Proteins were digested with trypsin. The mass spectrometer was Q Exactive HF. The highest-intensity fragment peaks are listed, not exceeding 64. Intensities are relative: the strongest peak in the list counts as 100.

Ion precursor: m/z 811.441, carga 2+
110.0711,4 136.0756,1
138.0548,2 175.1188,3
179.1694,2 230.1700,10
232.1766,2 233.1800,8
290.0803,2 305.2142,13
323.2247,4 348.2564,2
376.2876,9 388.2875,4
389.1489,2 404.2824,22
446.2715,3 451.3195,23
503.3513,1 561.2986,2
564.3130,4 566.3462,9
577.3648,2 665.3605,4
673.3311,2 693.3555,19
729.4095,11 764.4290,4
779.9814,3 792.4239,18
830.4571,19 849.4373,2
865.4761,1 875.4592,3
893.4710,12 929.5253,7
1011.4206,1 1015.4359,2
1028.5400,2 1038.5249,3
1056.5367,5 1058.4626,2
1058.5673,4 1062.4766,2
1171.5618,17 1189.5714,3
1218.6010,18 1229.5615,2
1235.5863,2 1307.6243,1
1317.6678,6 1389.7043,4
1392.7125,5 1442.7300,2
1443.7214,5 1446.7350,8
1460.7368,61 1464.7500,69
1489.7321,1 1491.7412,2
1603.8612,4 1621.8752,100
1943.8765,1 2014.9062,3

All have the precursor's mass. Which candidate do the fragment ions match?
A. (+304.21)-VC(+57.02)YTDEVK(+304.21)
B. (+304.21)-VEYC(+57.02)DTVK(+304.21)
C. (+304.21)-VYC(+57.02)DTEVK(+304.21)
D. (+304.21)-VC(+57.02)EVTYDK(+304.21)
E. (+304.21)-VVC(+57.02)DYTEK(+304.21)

(D)
How many b and y ions does each candidate match? 6 for A, 4 for B, 4 for C, 14 for D and 5 for E.

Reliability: 99%
Peaks accounted for: 136.0756 [Y immonium] | 305.2142 [tag ion] | 376.2876 [a1] | 389.1489 [int(C(+57.02)EV)] | 404.2824 [b1] | 451.3195 [y1] | 564.3130 [b2] | 566.3462 [y2] | 665.3605 [a3] | 693.3555 [b3] | 729.4095 [y3] | 764.4290 [a4] | 792.4239 [b4] | 830.4571 [y4] | 865.4761 [a5] | 875.4592 [b5-H2O] | 893.4710 [b5] | 929.5253 [y5] | 1028.5400 [a6] | 1038.5249 [b6-H2O] | 1056.5367 [b6] | 1058.5673 [y6] | 1171.5618 [b7] | 1218.6010 [y7] | 1621.8752 [parent]